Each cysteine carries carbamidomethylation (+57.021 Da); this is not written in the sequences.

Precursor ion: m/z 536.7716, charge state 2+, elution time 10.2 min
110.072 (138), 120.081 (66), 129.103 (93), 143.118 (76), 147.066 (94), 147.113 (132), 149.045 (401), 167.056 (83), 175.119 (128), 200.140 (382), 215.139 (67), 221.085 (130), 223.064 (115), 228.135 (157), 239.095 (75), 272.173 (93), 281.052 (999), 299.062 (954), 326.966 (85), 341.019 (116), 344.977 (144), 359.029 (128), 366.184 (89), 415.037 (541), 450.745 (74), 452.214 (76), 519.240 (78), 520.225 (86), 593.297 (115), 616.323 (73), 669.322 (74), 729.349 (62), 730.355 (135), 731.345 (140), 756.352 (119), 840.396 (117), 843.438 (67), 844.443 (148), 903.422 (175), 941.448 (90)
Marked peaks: 147.113 = y1 | 129.103 = y1-H2O | 941.448 = y8-H2O | 215.139 = a2 | 110.072 = imm(H) | 120.081 = imm(F)
Proposed peptide: IEQAHEAFK, 60%; else another sequence or form, 40%

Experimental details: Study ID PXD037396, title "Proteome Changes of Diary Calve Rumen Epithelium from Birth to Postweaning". The material is from Bos taurus. The sample: strain: Holstein; material: rumen epithelium. For digestion, trypsin was used. Measured on Q Exactive HF (HCD).